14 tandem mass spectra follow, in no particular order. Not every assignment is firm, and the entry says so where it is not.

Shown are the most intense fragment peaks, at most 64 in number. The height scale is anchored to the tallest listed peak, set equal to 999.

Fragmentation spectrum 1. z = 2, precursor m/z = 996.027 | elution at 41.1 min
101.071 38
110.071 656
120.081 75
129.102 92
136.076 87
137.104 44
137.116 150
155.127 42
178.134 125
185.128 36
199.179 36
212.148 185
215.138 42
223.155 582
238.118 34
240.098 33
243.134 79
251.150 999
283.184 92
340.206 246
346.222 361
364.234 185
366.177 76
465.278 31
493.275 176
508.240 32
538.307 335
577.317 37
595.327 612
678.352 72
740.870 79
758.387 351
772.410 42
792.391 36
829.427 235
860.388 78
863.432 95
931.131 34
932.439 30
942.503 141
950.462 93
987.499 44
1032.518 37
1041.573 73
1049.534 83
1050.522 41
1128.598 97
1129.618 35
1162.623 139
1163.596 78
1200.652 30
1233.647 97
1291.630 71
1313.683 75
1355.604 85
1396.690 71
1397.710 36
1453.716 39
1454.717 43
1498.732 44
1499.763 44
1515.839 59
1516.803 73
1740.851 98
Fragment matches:
m/z 155.127: y1 +K[Label:13C(6)15N(2)]
m/z 212.148: y2 +G
m/z 283.184: y3 +A
m/z 340.206: y4 +G
m/z 538.307: y6 +PT
m/z 595.327: y7 +G
m/z 758.387: y8 +Y
m/z 829.427: y9 +A
m/z 942.503: y10 +L
m/z 1041.573: y11 +V
m/z 1128.598: y12 +S
m/z 1313.683: y14 +NA
m/z 251.150: b2 +HL
m/z 364.234: b3 +L
m/z 493.275: b4 +E
m/z 678.352: b6 +GQ
m/z 792.391: b7 +N
m/z 863.432: b8 +A
m/z 950.462: b9 +S
m/z 1049.534: b10 +V
m/z 1162.623: b11 +L
m/z 1233.647: b12 +A
m/z 1453.716: b14 +YG
m/z 137.116: y1-H2O
m/z 577.317: y7-H2O
m/z 346.222: b3-H2O
m/z 1032.518: b10-NH3
m/z 223.155: a2
m/z 465.278: a4
m/z 987.499: p-NH3++
m/z 185.128: int(LA)
m/z 215.138: int(LE-CO)
m/z 243.134: int(LE)
m/z 101.071: imm Q
m/z 110.071: imm H
m/z 136.076: imm Y
m/z 1454.717: b14 iso1
Best match: HLLEGQNASVLAYGPTGAGK[Label:13C(6)15N(2)]
Probability correct: 99%
PTMs: a heavy SILAC label on K20 | Explained intensity: 81% | From protein: Kinesin-like protein KIF22 (KIF22, Q14807)

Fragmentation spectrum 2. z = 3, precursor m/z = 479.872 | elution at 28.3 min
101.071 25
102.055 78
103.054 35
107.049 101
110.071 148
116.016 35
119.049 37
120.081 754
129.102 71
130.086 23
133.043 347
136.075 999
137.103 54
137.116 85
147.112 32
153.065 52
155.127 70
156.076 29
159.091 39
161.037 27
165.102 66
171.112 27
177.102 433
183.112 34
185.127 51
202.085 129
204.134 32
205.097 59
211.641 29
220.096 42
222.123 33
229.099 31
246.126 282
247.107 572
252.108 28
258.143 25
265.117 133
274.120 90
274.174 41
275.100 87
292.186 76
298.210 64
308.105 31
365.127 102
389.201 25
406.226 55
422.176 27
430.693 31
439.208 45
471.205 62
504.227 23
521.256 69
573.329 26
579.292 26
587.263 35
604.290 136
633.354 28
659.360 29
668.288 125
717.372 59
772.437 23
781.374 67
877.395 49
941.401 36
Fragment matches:
m/z 155.127: y1 +K[Label:13C(6)15N(2)]
m/z 292.186: y2 +H
m/z 406.226: y3 +N
m/z 521.256: y4 +D
m/z 668.288: y5 +M[Oxidation]
m/z 781.374: y6 +I
m/z 941.401: y7 +C[Carbamidomethyl]
m/z 471.205: y7++
m/z 137.116: y1-H2O
m/z 274.174: y2-H2O
m/z 389.201: y3-NH3
m/z 504.227: y4-NH3
m/z 604.290: y5-CH4SO
m/z 717.372: y6-CH4SO
m/z 439.208: y7-CH4SO++
m/z 275.100: b2-H2O
m/z 102.055: a1
m/z 265.117: a2
m/z 177.102: int(GF-CO)
m/z 205.097: int(GF)
m/z 246.126: int(C[Carbamidomethyl]I-CO)
m/z 252.108: int(NH)
m/z 274.120: int(C[Carbamidomethyl]I)
m/z 308.105: int(FC[Carbamidomethyl])
m/z 365.127: int(GFC[Carbamidomethyl])
m/z 110.071: imm H
m/z 120.081: imm F
m/z 133.043: imm C(cam)
m/z 136.075: imm Y
Best match: EYGFC[Carbamidomethyl]IM[Oxidation]DNHK[Label:13C(6)15N(2)]
Probability correct: 98%
PTMs: carbamidomethylation on C5, oxidation on M7 and a heavy SILAC label on K11 | Explained intensity: 70% | From protein: DNA topoisomerase 1 (TOP1, P11387)

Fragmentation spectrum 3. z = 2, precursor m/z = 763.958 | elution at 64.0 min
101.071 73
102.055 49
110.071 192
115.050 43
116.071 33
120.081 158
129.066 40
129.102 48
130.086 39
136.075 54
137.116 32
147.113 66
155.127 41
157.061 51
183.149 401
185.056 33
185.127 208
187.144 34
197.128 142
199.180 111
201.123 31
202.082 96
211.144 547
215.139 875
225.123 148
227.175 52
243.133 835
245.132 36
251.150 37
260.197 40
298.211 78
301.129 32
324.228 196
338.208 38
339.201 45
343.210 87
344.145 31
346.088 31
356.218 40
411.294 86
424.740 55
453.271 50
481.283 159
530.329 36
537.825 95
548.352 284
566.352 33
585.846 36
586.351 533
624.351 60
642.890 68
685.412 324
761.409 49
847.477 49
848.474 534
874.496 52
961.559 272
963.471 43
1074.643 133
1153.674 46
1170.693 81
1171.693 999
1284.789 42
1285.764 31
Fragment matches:
m/z 185.127: y1 +R[Label:13C(6)15N(4)]
m/z 298.211: y2 +L
m/z 411.294: y3 +L
m/z 548.352: y4 +H
m/z 685.412: y5 +H
m/z 848.474: y6 +Y
m/z 424.740: y6++
m/z 961.559: y7 +I
m/z 481.283: y7++
m/z 1074.643: y8 +L
m/z 537.825: y8++
m/z 1171.693: y9 +P
m/z 586.351: y9++
m/z 1284.789: y10 +L
m/z 642.890: y10++
m/z 243.133: b2 +EL
m/z 356.218: b3 +L
m/z 453.271: b4 +P
m/z 566.352: b5 +L
m/z 225.123: b2-H2O
m/z 338.208: b3-H2O
m/z 102.055: a1
m/z 215.139: a2
m/z 183.149: int(LP-CO)
m/z 199.180: int(LL-CO)
m/z 211.144: int(LP)
m/z 227.175: int(LL)
m/z 251.150: int(HL)
m/z 301.129: int(YH)
m/z 324.228: int(LLP)
m/z 624.351: int(PLIYH)
m/z 761.409: int(PLIYHH)
m/z 110.071: imm H
m/z 136.075: imm Y
Best match: ELLPLIYHHLLR[Label:13C(6)15N(4)]
Probability correct: 99%
PTMs: a heavy SILAC label on R12 | Explained intensity: 83% | From protein: Treacle protein (TCOF1, Q13428)

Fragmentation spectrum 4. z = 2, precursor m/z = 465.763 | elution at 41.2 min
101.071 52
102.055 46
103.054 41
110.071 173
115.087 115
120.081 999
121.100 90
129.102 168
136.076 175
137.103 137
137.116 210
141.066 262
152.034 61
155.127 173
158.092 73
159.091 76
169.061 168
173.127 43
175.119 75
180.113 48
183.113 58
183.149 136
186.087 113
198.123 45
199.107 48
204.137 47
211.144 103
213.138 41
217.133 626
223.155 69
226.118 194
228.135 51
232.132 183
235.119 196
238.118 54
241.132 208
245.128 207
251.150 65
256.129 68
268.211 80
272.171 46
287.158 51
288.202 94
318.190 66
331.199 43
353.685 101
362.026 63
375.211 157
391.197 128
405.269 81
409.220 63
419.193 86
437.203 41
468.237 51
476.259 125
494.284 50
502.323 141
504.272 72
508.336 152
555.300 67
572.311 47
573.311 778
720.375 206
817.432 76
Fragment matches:
m/z 155.127: y1 +K[Label:13C(6)15N(2)]
m/z 318.190: y2 +Y
m/z 375.211: y3 +G
m/z 476.259: y4 +T
m/z 573.311: y5 +P
m/z 287.158: y5++
m/z 720.375: y6 +F
m/z 817.432: y7 +P
m/z 409.220: y7++
m/z 211.144: b2 +LP
m/z 137.116: y1-H2O
m/z 555.300: y5-H2O
m/z 183.149: a2
m/z 238.118: int(PTG-H2O)
m/z 256.129: int(PTG)
m/z 419.193: int(PTGY)
m/z 120.081: imm F
m/z 136.076: imm Y
Best match: LPFPTGYK[Label:13C(6)15N(2)]
Probability correct: 99%
PTMs: a heavy SILAC label on K8 | Explained intensity: 42% | From protein: Protein SPT2 homolog (SPTY2D1, Q68D10)

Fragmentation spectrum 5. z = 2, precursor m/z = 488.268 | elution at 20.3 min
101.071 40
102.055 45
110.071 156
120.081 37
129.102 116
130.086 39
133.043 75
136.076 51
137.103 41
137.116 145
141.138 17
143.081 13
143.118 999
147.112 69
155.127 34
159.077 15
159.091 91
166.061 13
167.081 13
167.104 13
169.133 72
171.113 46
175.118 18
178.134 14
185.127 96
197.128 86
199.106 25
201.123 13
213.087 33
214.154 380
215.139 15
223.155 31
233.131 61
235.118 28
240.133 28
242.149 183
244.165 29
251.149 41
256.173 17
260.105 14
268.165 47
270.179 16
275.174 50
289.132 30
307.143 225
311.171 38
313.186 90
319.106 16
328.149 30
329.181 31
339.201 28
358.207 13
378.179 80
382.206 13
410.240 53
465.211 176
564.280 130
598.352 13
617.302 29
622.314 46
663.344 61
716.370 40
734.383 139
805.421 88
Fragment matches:
m/z 147.112: y1 +K
m/z 307.143: y2 +C[Carbamidomethyl]
m/z 378.179: y3 +A
m/z 465.211: y4 +S
m/z 564.280: y5 +V
m/z 663.344: y6 +V
m/z 734.383: y7 +A
m/z 805.421: y8 +A
m/z 171.113: b1 +[Carbamidomethyl]-L
m/z 242.149: b2 +A
m/z 313.186: b3 +A
m/z 598.352: b6 +VVS
m/z 129.102: y1-H2O
m/z 130.086: y1-NH3
m/z 289.132: y2-H2O
m/z 716.370: y7-H2O
m/z 143.118: a1
m/z 214.154: a2
m/z 143.081: int(AA)
m/z 159.077: int(SA)
m/z 270.179: int(AVV)
m/z 319.106: int(SAC[Carbamidomethyl])
m/z 133.043: imm C(cam)
Best match: [Carbamidomethyl]-LAAVVSAC[Carbamidomethyl]K
Probability correct: 85%
PTMs: carbamidomethylation on the N-terminus and carbamidomethylation on C8 | Explained intensity: 64% | From protein: DNA-dependent protein kinase catalytic subunit (PRKDC, P78527)

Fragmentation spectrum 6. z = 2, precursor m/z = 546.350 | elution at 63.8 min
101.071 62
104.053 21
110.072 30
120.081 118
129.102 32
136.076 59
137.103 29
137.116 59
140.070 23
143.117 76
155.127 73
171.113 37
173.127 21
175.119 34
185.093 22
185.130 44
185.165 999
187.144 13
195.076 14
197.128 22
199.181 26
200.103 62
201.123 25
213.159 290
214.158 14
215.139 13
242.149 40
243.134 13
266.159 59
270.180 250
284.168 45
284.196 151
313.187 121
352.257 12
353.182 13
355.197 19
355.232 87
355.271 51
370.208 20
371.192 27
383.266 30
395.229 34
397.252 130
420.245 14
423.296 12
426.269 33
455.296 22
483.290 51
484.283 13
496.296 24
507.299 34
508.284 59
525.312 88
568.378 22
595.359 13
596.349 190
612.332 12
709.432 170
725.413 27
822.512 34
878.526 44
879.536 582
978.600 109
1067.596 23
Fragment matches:
m/z 155.127: y1 +K[Label:13C(6)15N(2)]
m/z 284.168: y2 +E
m/z 397.252: y3 +L
m/z 525.312: y4 +Q
m/z 596.349: y5 +A
m/z 709.432: y6 +L
m/z 822.512: y7 +L
m/z 879.536: y8 +G
m/z 978.600: y9 +V
m/z 213.159: b2 +IV
m/z 270.180: b3 +G
m/z 383.266: b4 +L
m/z 137.116: y1-H2O
m/z 266.159: y2-H2O
m/z 507.299: y4-H2O
m/z 508.284: y4-NH3
m/z 185.165: a2
m/z 355.271: a4
m/z 143.117: int(GL-CO)
m/z 171.113: int(GL)
m/z 185.130: int(LA)
m/z 200.103: int(AQ)
m/z 215.139: int(LE-CO)
m/z 242.149: int(QL)
m/z 243.134: int(LE)
m/z 284.196: int(GLL)
m/z 313.187: int(LAQ)
m/z 353.182: int(QLE-H2O)
m/z 355.232: int(GLLA)
m/z 371.192: int(QLE)
m/z 426.269: int(LLAQ)
m/z 101.071: imm Q
Best match: IVGLLAQLEK[Label:13C(6)15N(2)]
Probability correct: 99%
PTMs: a heavy SILAC label on K10 | Explained intensity: 82% | From protein: Cytosolic carboxypeptidase 1 (AGTPBP1, Q9UPW5)

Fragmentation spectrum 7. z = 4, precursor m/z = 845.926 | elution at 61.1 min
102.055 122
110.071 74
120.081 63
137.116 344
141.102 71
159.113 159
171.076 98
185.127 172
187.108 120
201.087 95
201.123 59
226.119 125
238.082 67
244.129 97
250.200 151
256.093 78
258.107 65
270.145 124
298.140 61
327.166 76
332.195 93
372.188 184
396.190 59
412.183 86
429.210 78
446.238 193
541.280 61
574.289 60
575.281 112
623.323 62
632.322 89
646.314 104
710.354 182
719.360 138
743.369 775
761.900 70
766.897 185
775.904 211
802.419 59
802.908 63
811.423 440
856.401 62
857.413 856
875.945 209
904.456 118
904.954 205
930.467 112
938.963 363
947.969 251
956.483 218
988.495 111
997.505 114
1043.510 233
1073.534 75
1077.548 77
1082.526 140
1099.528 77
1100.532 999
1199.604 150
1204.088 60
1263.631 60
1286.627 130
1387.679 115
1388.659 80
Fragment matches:
m/z 185.127: y1 +R[Label:13C(6)15N(4)]
m/z 332.195: y2 +F
m/z 446.238: y3 +N
m/z 575.281: y4 +E
m/z 646.314: y5 +A
m/z 743.369: y6 +P
m/z 372.188: y6++
m/z 857.413: y7 +N
m/z 429.210: y7++
m/z 956.483: y8 +V
m/z 1043.510: y9 +S
m/z 1100.532: y10 +G
m/z 1199.604: y11 +V
m/z 1286.627: y12 +S
m/z 1387.679: y13 +T
m/z 250.200: b2 +LK[Label:13C(6)15N(2)]
m/z 1077.548: b10
m/z 719.360: b14++
m/z 775.904: b15++ +L
m/z 811.423: b16++ +A
m/z 541.280: b16+++
m/z 875.945: b17++ +E
m/z 904.456: b18++ +G
m/z 947.969: b19++ +S
m/z 997.505: b20++ +V
m/z 1082.526: y10-H2O
m/z 574.289: b11-NH3++
m/z 623.323: b12-H2O++
m/z 710.354: b14-H2O++
m/z 766.897: b15-H2O++
m/z 802.419: b16-H2O++
m/z 802.908: b16-NH3++
m/z 938.963: b19-H2O++
m/z 988.495: b20-H2O++
m/z 1204.088: b25-H2O++
m/z 159.113: int(SV-CO)
m/z 187.108: int(SV)
m/z 201.087: int(AE)
m/z 201.123: int(SL)
m/z 226.119: int(GSV-H2O)
m/z 244.129: int(GSV)
m/z 258.107: int(EQ)
m/z 298.140: int(PAE)
m/z 412.183: int(NPAE)
m/z 102.055: imm E
m/z 110.071: imm H
m/z 120.081: imm F
m/z 904.954: b18++ iso1
Best match: LK[Label:13C(6)15N(2)]TEQGGAHFSVSSLAEGSVTSVGSVNPAENFR[Label:13C(6)15N(4)]
Probability correct: 99%
PTMs: a heavy SILAC label on K2 and a heavy SILAC label on R33 | Explained intensity: 85% | From protein: X-ray repair cross-complementing protein 5 (XRCC5, P13010)

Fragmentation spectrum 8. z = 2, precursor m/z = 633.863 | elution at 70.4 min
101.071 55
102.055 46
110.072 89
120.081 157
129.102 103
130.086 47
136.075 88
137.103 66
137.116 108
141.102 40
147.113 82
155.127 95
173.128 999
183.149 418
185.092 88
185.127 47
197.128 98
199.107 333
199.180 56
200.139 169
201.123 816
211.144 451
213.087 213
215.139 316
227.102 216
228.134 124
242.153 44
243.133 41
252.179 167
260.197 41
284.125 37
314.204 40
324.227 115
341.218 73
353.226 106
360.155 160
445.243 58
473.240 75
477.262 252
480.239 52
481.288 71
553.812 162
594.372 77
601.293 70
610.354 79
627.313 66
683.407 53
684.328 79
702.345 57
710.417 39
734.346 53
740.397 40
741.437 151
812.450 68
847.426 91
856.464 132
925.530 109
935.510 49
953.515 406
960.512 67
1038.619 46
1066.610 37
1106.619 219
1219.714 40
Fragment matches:
m/z 155.127: y1 +K[Label:13C(6)15N(2)]
m/z 252.179: y2 +P
m/z 353.226: y3 +T
m/z 481.288: y4 +Q
m/z 594.372: y5 +L
m/z 741.437: y6 +F
m/z 856.464: y7 +D
m/z 953.515: y8 +P
m/z 477.262: y8++
m/z 1066.610: y9 +L
m/z 201.123: b2 +SL
m/z 314.204: b3 +L
m/z 137.116: y1-H2O
m/z 935.510: y8-H2O
m/z 173.128: a2
m/z 183.149: int(LP-CO)
m/z 185.092: int(PD-CO)
m/z 199.107: int(TP)
m/z 211.144: int(LP)
m/z 213.087: int(PD)
m/z 324.227: int(LLP)
m/z 360.155: int(PDF)
m/z 473.240: int(LPDF)
m/z 601.293: int(PDFLQ)
m/z 702.345: int(PDFLQT)
m/z 101.071: imm Q
m/z 120.081: imm F
Best match: SLLPDFLQTPK[Label:13C(6)15N(2)]
Probability correct: 99%
PTMs: a heavy SILAC label on K11 | Explained intensity: 64% | From protein: RecQ-like DNA helicase BLM (BLM, P54132)

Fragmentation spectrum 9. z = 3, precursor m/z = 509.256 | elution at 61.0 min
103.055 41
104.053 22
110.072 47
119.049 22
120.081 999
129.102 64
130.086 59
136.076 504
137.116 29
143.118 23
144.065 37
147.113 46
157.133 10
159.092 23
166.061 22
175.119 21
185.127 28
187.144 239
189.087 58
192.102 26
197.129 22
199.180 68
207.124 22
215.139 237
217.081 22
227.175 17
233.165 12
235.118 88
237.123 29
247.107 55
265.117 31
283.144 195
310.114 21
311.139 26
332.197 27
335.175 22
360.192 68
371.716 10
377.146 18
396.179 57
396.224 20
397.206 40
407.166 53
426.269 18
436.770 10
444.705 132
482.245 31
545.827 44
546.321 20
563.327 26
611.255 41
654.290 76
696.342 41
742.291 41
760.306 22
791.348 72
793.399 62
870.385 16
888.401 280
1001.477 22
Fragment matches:
m/z 147.113: y1 +K
m/z 335.175: y3 +GM
m/z 482.245: y4 +F
m/z 654.290: y5 +D[Carbamidomethyl]
m/z 791.348: y6 +H
m/z 396.179: y6++
m/z 888.401: y7 +P
m/z 444.705: y7++
m/z 1001.477: y8 +I
m/z 311.139: b2 +FY
m/z 129.102: y1-H2O
m/z 130.086: y1-NH3
m/z 870.385: y7-H2O
m/z 283.144: a2
m/z 187.144: int(TL-CO)
m/z 197.129: int(TL-H2O)
m/z 199.180: int(LI-CO)
m/z 207.124: int(PH-CO)
m/z 215.139: int(TL)
m/z 227.175: int(LI)
m/z 235.118: int(PH)
m/z 237.123: int(YT-CO)
m/z 247.107: int(YT-H2O)
m/z 265.117: int(YT)
m/z 310.114: int(HD[Carbamidomethyl])
m/z 377.146: int(D[Carbamidomethyl]FG)
m/z 407.166: int(PHD[Carbamidomethyl])
m/z 611.255: int(PHD[Carbamidomethyl]FG)
m/z 104.053: imm M
m/z 110.072: imm H
m/z 120.081: imm F
m/z 136.076: imm Y
Best match: FYTLIPHD[Carbamidomethyl]FGMK
Probability correct: 70%

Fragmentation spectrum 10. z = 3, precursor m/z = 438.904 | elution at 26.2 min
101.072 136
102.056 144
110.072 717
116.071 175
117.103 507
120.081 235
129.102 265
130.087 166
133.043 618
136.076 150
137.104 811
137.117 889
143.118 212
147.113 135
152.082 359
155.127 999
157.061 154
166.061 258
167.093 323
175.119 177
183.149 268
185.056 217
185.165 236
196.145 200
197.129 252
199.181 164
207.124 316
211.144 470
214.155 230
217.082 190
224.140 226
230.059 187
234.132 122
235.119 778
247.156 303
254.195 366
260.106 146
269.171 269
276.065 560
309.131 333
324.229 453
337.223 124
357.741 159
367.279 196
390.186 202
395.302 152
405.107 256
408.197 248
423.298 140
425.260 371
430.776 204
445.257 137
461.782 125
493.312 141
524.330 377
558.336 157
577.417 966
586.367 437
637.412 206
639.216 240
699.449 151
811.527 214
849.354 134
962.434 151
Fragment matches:
m/z 155.127: y1 +K[Label:13C(6)15N(2)]
m/z 254.195: y2 +V
m/z 367.279: y3 +L
m/z 577.417: y5 +PL
m/z 357.741: y6++ +H
m/z 811.527: y7 +P
m/z 260.106: b2 +VC[Carbamidomethyl]
m/z 137.117: y1-H2O
m/z 461.782: y8-H2O++
m/z 324.229: int(PLL)
m/z 405.107: int(C[Carbamidomethyl]DE)
m/z 423.298: int(PLLV)
m/z 445.257: int(PHPL)
m/z 558.336: int(PHPLL)
m/z 102.056: imm E
m/z 110.072: imm H
m/z 133.043: imm C(cam)
Best match: VC[Carbamidomethyl]DEPHPLLVK[Label:13C(6)15N(2)]
Probability correct: 99%
PTMs: carbamidomethylation on C2 and a heavy SILAC label on K11 | Explained intensity: 35% | From protein: Replication factor C subunit 2 (RFC2, P35250)

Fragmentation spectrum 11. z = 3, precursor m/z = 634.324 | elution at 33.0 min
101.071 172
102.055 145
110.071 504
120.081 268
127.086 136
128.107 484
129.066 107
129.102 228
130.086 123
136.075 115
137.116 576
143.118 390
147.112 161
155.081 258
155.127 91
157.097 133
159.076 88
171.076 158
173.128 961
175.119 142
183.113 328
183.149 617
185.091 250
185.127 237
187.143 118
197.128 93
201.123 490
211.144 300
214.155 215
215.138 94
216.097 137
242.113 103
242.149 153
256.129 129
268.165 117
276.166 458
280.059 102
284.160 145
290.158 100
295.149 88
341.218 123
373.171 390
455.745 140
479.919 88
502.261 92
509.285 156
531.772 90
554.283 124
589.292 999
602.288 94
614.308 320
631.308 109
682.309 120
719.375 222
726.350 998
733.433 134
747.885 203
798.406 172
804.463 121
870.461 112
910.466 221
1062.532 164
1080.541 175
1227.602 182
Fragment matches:
m/z 175.119: y1 +R
m/z 276.166: y2 +T
m/z 589.292: y5 +PSE
m/z 295.149: y5++
m/z 726.350: y6 +H
m/z 910.466: y8 +AL
m/z 455.745: y8++
m/z 201.123: b2 +VT
m/z 1062.532: b10
m/z 183.113: b2-H2O
m/z 284.160: b3-H2O
m/z 173.128: a2
m/z 127.086: int(GP-CO)
m/z 155.081: int(GP)
m/z 157.097: int(PS-CO)
m/z 159.076: int(TG)
m/z 183.149: int(PI-CO)
m/z 185.091: int(PS)
m/z 185.127: int(AL)
m/z 211.144: int(PI)
m/z 256.129: int(TGP)
m/z 268.165: int(GPI)
m/z 102.055: imm E
m/z 110.071: imm H
m/z 120.081: imm F
Best match: VTTGPIFSM[Carbamidomethyl]ALHPSETR
Probability correct: 35%

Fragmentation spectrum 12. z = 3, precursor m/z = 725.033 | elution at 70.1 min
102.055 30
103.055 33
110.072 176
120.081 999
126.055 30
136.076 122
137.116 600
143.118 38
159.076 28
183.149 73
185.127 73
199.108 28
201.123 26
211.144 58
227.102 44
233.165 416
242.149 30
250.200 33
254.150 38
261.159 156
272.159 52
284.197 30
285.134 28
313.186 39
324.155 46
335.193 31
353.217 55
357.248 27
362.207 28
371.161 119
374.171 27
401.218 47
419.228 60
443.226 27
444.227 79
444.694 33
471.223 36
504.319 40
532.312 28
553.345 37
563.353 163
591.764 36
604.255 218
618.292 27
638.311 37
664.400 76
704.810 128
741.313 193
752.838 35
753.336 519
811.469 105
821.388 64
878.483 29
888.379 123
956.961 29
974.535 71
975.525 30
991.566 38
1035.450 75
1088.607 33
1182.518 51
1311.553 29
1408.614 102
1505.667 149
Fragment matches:
m/z 185.127: y1 +R[Label:13C(6)15N(4)]
m/z 242.149: y2 +G
m/z 313.186: y3 +A
m/z 444.227: y4 +M
m/z 604.255: y5 +C[Carbamidomethyl]
m/z 741.313: y6 +H
m/z 371.161: y6++
m/z 888.379: y7 +F
m/z 444.694: y7++
m/z 1035.450: y8 +F
m/z 1182.518: y9 +F
m/z 591.764: y9++
m/z 1311.553: y10 +E
m/z 1408.614: y11 +P
m/z 704.810: y11++
m/z 1505.667: y12 +P
m/z 753.336: y12++
m/z 821.388: y13++ +K[Label:13C(6)15N(2)]
m/z 956.961: y16++ +TGI
m/z 638.311: y16+++
m/z 261.159: b2 +FL
m/z 362.207: b3 +T
m/z 419.228: b4 +G
m/z 532.312: b5 +I
m/z 991.566: b9
m/z 401.218: b4-H2O
m/z 974.535: b9-NH3
m/z 233.165: a2
m/z 504.319: a5
m/z 159.076: int(TG)
m/z 199.108: int(PE-CO)
m/z 227.102: int(PE)
m/z 250.200: int(IK[Label:13C(6)15N(2)])
m/z 254.150: int(LTG-H2O)
m/z 272.159: int(LTG)
m/z 285.134: int(FH)
m/z 324.155: int(PPE)
m/z 374.171: int(PEF)
m/z 471.223: int(PPEF)
m/z 618.292: int(PPEFF)
m/z 102.055: imm E
m/z 110.072: imm H
m/z 120.081: imm F
Best match: FLTGIK[Label:13C(6)15N(2)]PPEFFFHC[Carbamidomethyl]MAGR[Label:13C(6)15N(4)]
Probability correct: 99%
PTMs: a heavy SILAC label on K6, carbamidomethylation on C14 and a heavy SILAC label on R18 | Explained intensity: 73% | From protein: DNA-directed RNA polymerase I subunit RPA1 (POLR1A, O95602)

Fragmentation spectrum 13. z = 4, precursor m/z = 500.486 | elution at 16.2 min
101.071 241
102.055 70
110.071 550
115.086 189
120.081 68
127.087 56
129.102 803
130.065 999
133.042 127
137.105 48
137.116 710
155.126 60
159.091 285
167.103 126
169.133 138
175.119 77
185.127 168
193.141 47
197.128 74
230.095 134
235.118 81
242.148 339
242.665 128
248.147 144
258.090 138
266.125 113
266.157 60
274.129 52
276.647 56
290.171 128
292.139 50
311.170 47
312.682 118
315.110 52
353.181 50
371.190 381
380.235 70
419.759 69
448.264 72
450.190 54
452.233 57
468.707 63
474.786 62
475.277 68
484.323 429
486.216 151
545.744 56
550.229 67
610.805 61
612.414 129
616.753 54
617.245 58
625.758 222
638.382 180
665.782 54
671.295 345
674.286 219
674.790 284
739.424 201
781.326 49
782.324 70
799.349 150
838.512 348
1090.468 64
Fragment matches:
m/z 185.127: y1 +R[Label:13C(6)15N(4)]
m/z 242.148: y2 +G
m/z 371.190: y3 +E
m/z 486.216: y4 +D
m/z 671.295: y6 +GQ
m/z 799.349: y7 +Q
m/z 468.707: y8++ +H
m/z 1090.468: y10 +GP
m/z 545.744: y10++
m/z 625.758: y11++ +C[Carbamidomethyl]
m/z 674.286: y12++ +P
m/z 353.181: y3-H2O
m/z 782.324: y7-NH3
m/z 616.753: y11-H2O++
m/z 617.245: y11-NH3++
m/z 665.782: y12-NH3++
m/z 292.139: int(GPH)
m/z 315.110: int(PC[Carbamidomethyl]G)
m/z 452.233: int(K[Label:13C(6)15N(2)]EW)
m/z 101.071: imm Q
m/z 102.055: imm E
m/z 110.071: imm H
m/z 133.042: imm C(cam)
m/z 159.091: imm W
m/z 674.790: y12++ iso1
Best match: VK[Label:13C(6)15N(2)]EWTPC[Carbamidomethyl]GPHQGQDEGR[Label:13C(6)15N(4)]
Probability correct: 99%
PTMs: a heavy SILAC label on K2, carbamidomethylation on C7 and a heavy SILAC label on R17 | Explained intensity: 39% | From protein: Sterile alpha motif domain-containing protein 1 (SAMD1, Q6SPF0)

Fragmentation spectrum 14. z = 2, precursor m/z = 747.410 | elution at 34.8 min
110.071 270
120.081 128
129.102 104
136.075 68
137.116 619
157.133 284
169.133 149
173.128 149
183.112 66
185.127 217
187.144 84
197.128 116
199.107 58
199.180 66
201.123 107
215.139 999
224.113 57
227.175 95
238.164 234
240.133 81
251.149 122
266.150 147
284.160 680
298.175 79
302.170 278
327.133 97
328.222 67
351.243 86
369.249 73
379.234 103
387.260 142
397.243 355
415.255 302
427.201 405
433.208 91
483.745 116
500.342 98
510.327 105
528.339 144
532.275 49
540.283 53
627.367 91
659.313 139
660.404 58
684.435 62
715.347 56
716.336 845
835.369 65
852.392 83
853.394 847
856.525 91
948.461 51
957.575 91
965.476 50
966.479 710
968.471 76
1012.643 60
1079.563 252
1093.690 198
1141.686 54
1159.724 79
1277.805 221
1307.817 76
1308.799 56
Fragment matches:
m/z 185.127: y1 +R[Label:13C(6)15N(4)]
m/z 659.313: y6
m/z 716.336: y7 +G
m/z 853.394: y8 +H
m/z 427.201: y8++
m/z 966.479: y9 +L
m/z 483.745: y9++
m/z 1079.563: y10 +I
m/z 540.283: y10++
m/z 201.123: b2 +LS
m/z 302.170: b3 +T
m/z 415.255: b4 +L
m/z 528.339: b5 +I
m/z 948.461: y9-H2O
m/z 183.112: b2-H2O
m/z 284.160: b3-H2O
m/z 397.243: b4-H2O
m/z 510.327: b5-H2O
m/z 173.128: a2
m/z 387.260: a4
m/z 500.342: a5
m/z 187.144: int(TL-CO)
m/z 197.128: int(TL-H2O)
m/z 199.180: int(LI-CO)
m/z 215.139: int(TL)
m/z 227.175: int(LI)
m/z 251.149: int(LH)
m/z 328.222: int(TLI)
m/z 110.071: imm H
Best match: LSTLILHGGGTVC[Carbamidomethyl]R[Label:13C(6)15N(4)]
Probability correct: 99%
PTMs: carbamidomethylation on C13 and a heavy SILAC label on R14 | Explained intensity: 66% | From protein: Telomeric repeat-binding factor 2-interacting protein 1 (TERF2IP, Q9NYB0)

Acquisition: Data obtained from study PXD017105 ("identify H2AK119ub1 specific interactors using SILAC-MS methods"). Sample from Homo sapiens. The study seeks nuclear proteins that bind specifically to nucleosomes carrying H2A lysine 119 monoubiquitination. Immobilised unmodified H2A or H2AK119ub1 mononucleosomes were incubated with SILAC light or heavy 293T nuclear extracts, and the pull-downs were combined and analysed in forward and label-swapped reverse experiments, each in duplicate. Experimental condition: strain: HEK293T; material: nuclear extract pull-down; extract: mononucleosome pull-down, in-gel digest; bait: H2AK119ub1 mononucleosome and unmodified H2A mononucleosome mixed. Proteins were digested with trypsin. The instrument was Q Exactive, and the fragmentation method was HCD.